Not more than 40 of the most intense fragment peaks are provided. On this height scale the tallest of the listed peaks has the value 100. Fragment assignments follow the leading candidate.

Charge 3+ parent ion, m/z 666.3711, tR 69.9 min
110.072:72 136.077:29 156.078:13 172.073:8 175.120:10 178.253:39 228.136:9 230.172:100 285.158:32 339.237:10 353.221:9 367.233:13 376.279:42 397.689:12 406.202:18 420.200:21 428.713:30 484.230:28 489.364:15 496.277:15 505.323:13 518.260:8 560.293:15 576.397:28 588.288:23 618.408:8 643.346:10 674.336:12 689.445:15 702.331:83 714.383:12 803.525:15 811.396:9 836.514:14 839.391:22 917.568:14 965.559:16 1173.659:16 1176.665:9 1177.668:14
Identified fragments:
intact tag: 230.172
b4: 702.331
immonium H: 110.072
y1: 376.279
internal-ING: 285.158
b6++: 484.230
y3: 576.397
b3: 588.288
b5: 839.391
b5++: 420.200
y2: 489.364
a3: 560.293
y6: 803.525
y7: 917.568
a4: 674.336
a5: 811.396
internal-IN: 228.136
internal-NG: 172.073
Best match: [TMT6plex]-DNENHQINGGISLK[TMT6plex]
Confidence in the match: 99%
Lower-ranked matches: -
PTMs: a TMT 6/10/11-plex tag on the N-terminus and a TMT 6/10/11-plex tag on K14; Precursor error: +8.6 ppm; Share of listed intensity explained: 62%; Species: Desulfitobacterium hafniense; Order taken from the database: D1-E3, G9-I11

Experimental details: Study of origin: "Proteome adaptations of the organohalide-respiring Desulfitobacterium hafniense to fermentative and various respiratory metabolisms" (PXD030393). Species of origin: Desulfitobacterium hafniense DCB-2. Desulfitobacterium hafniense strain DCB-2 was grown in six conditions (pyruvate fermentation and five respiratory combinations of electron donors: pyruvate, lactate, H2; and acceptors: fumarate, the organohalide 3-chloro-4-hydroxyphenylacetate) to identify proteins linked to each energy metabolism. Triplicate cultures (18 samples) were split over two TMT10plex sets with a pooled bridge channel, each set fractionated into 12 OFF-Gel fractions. Recorded for this sample: strain: DCB-2; material: cells; extract: OFF-Gel peptide fraction; fraction: 05. Cleaved with trypsin. Acquisition: HCD on Orbitrap Fusion Lumos.